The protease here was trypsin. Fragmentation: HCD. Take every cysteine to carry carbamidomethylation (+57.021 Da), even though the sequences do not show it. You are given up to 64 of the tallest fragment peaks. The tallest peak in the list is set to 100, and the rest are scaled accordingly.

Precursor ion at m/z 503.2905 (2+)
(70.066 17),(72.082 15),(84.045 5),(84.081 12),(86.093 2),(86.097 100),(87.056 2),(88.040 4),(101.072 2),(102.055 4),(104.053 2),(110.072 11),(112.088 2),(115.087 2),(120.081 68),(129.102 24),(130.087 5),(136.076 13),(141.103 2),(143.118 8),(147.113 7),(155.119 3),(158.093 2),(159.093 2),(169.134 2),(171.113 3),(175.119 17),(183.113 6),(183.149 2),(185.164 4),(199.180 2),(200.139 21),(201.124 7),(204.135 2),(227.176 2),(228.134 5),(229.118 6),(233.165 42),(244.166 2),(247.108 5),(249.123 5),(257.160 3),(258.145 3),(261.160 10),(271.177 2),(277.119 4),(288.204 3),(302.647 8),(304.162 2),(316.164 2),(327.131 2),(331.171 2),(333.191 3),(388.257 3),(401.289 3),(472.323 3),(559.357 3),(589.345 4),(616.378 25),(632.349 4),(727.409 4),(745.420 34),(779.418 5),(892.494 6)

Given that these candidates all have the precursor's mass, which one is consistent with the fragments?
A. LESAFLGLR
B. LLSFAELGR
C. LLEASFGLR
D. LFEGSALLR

Answer: D
Matched b and y fragment ions: 3 for A, 4 for B, 5 for C and 9 for D.

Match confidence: 99%
Peak annotations:
84.045  immonium E-H2O
86.097  immonium L/I
102.055  immonium E
112.088  immonium R-NH3
120.081  immonium F
158.093  y1-NH3
175.119  y1
199.180  int. LL-CO
227.176  int. LL
233.165  a2
249.123  int. FE-CO
261.160  b2
271.177  y2-NH3
277.119  int. FE
288.204  y2
401.289  y3
472.323  y4
559.357  y5
616.378  y6
727.409  y7-H2O
745.420  y7
892.494  y8